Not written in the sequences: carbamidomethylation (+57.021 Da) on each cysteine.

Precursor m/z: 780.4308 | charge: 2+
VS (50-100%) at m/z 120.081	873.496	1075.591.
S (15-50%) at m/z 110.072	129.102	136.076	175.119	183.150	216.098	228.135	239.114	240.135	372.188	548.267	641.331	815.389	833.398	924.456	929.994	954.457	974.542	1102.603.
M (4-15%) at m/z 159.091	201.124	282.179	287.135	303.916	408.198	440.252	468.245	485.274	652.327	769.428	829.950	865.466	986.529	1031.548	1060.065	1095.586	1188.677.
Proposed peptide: GSLNITTPGIQIW[Trp->Kynurenin]R 0.35
Observed mass: 1558.847 Da
Annotation: 175.119: y1; 873.496: y7; 974.542: y8; 1075.591: y9; 1188.677: y10; 372.188: b4; 485.274: b5; 240.135: b3-H2O; 468.245: b5-NH3; 159.091: imm. W

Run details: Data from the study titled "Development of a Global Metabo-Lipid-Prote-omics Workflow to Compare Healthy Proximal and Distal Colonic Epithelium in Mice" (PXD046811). This sample is of Mus musculus origin. The sample: genotype: wild type; health: healthy. The proteins underwent trypsin digestion. The instrument in this experiment was Q Exactive HF-X; ions were fragmented by HCD.